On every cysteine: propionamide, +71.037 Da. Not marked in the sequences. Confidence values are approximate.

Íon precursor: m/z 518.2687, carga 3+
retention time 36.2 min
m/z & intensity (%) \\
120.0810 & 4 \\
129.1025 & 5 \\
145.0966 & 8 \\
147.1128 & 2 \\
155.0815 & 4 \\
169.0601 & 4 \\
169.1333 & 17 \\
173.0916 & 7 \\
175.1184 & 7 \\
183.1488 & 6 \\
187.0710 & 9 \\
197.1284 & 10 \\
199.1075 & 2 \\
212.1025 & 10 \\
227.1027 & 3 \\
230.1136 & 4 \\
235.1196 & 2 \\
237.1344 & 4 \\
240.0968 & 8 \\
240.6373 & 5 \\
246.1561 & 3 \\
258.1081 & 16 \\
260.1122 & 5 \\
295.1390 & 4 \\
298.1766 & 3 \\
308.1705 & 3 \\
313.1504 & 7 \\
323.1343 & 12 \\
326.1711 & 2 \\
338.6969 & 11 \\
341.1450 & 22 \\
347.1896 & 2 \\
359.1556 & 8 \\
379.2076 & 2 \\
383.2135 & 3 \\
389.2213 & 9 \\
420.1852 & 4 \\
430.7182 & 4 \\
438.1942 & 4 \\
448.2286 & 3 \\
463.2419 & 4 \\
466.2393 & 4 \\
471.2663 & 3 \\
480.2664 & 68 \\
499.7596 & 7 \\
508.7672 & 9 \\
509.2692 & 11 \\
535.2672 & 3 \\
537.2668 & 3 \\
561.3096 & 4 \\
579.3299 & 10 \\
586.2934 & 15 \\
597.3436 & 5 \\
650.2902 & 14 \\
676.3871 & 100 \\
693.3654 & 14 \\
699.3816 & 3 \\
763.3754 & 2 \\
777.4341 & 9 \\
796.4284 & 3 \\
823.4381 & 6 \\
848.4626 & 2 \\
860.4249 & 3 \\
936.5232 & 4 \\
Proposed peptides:
- VHAASINPIDVNM(ox)R [fairly confident]
Modified residues: oxidation on M13
Formula: C65H109N21O21S
Monoisotopic mass: 1551.7828 Da
Mass error: +1.0 ppm
Bonds covered: 9 of 13
Protein match: NAD(P)H oxidoreductase RTN4IP1, mitochondrial (RTN4IP1, Q0VC50)
Residues: 78-91
Protein's organism: Bos taurus
Residues whose order the peaks leave open: V1-H2, I6-N7, V11-M13
Marked peaks:
mz,ion
175.1184,y1
237.1344,b2
308.1705,b3
347.1896,b7^2
379.2076,b4
430.7182,y7^2
448.2286,b5-18
466.2393,b5
471.2663,y4-64
535.2672,y4
561.3096,b6-18
586.2934,y5-64
650.2902,y5
693.3654,b7
763.3754,y6
796.4284,y7-64
860.4249,y7

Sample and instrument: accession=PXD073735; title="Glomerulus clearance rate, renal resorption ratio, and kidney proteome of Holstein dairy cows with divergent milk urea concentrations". The sample was prepared from Bos taurus. Protease: trypsin. MS used: Q Exactive HF.